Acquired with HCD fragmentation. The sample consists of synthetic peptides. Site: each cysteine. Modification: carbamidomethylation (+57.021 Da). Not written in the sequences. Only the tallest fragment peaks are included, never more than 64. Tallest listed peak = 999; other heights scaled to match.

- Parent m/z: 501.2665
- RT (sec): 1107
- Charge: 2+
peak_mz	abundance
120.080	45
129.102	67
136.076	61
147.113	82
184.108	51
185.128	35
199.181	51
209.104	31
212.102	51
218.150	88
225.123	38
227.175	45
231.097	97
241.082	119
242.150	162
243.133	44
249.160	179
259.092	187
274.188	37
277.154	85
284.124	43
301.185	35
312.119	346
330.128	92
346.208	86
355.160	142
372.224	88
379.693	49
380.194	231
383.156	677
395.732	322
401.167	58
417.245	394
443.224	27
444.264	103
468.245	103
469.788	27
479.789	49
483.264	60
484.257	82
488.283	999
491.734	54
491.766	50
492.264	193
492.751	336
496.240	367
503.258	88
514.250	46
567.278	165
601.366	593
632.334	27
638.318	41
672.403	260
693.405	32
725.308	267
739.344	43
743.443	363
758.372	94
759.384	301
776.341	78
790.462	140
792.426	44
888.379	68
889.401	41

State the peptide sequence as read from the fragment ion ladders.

The precursor ion at m/z 501.2665 carries charge 2+, so its neutral mass is 1000.518 Da.

y series, read from the C-terminus, starting from water plus a proton (19.018):
y1 147.113: +128.095 = K
y2 218.150: +71.037 = A
y3 346.208: +128.058 = Q
y4 417.245: +71.037 = A
y5 488.283: +71.038 = A
y6 601.366: +113.083 = L/I
y7 672.403: +71.037 = A
y8 743.443: +71.040 = A
The whole peptide (MH+) lies 258.08 above the last y ion, matching a mass that would fit E + E

b series, N-terminal residue first, counted from a proton (1.007):
b2 259.092: +258.085 = a mass that would fit E + E
b3 330.128: +71.036 = A
b4 401.167: +71.039 = A
b5 514.250: +113.083 = L/I

What the steps support is {258.085}AALAAQAK; they leave the rest open. Leu and Ile weigh the same, so both are written L.

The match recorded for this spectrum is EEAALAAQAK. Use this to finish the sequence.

Gap 258.085 -> EE (258.085)
Calculated mass 1000.519 Da; observed 1000.518 Da.

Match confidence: 99%
Fragment annotation: [(488.283, "y5"), (383.156, "b4-H2O"), (601.366, "y6"), (417.245, "y4"), (496.240, "b5-H2O"), (743.443, "y8"), (312.119, "b3-H2O"), (492.751, "precursor-NH3²⁺"), (672.403, "y7"), (492.264, "precursor-H2O²⁺"), (259.092, "b2"), (567.278, "b6-H2O"), (241.082, "b2-H2O"), (231.097, "a2"), (330.128, "b3"), (372.224, "y8²⁺"), (218.150, "y2"), (346.208, "y3"), (147.113, "y1"), (129.102, "y1-H2O"), (401.167, "b4"), (514.250, "b5"), (638.318, "b7-H2O"), (185.128, "int AL"), (301.185, "y6²⁺")]